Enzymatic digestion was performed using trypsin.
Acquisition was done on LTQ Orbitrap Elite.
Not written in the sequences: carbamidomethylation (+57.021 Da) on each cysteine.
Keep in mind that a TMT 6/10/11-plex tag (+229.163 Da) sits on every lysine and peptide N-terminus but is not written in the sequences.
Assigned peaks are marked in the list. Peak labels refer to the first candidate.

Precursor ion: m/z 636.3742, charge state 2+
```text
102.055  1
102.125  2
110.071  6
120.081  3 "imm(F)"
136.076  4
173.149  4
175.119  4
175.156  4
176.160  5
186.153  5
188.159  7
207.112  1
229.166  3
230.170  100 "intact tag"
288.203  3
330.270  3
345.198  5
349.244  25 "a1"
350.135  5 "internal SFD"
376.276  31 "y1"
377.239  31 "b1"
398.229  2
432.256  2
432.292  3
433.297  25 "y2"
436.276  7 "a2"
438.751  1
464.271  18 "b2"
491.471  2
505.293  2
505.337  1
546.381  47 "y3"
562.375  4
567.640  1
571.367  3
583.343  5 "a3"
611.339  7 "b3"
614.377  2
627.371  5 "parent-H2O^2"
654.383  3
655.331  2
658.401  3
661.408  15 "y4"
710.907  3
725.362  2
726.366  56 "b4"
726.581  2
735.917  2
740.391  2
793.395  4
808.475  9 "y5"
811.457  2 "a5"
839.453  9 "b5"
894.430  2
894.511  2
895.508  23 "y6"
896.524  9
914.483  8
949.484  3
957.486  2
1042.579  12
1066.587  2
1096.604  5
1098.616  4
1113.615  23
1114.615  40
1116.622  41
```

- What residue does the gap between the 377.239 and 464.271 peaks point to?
  Observed 87.032, residue mass 87.032, matched to serine (S).

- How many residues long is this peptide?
  The peptide has 7 residues.

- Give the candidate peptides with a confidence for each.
  FSFDLGK
Reliability: high
Also possible: nothing close

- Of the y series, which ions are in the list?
  y1, y2, y3, y4, y5 and y6.

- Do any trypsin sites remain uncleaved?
  The peptide contains none.